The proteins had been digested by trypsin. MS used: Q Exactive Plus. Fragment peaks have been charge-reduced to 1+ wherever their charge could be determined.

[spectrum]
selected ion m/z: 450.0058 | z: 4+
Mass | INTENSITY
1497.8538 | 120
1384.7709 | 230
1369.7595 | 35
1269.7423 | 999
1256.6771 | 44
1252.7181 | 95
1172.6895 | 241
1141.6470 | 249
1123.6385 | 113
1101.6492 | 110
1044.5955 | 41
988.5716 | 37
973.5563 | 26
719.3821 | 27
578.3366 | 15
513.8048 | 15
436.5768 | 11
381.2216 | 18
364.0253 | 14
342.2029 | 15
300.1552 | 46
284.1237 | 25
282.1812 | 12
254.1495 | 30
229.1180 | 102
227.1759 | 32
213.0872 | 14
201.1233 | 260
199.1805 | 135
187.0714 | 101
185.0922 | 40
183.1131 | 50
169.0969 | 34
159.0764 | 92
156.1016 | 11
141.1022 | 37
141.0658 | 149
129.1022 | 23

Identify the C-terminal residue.
It is lysine (K).

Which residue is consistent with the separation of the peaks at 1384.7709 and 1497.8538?
Measured gap 113.0829 versus residue mass 113.0841: a match to leucine or isoleucine (L/I).

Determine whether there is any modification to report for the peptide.
No, nothing to report.

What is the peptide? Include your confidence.
ADIIDPALLRPGRFDK (confidence 99%)

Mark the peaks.
y1-18	129.1022
internal PA-28	141.1022
a2	159.0764
internal PA	169.0969
internal DP-28	185.0922
b2	187.0714
internal II-28	199.1805
internal DI-28	201.1233
internal DP	213.0872
internal II	227.1759
internal DI	229.1180
internal PAL	282.1812
internal DPA	284.1237
b3	300.1552
internal DII	342.2029
y10-17^2	578.3366
y6	719.3821
y8	988.5716
y9	1101.6492
y10	1172.6895
y11-17	1252.7181
y11	1269.7423
y12	1384.7709
y13	1497.8538

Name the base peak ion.
The signal at m/z 1269.7423 is annotated y11: the last 11 residues (PALLRPGRFDK), charge 1+.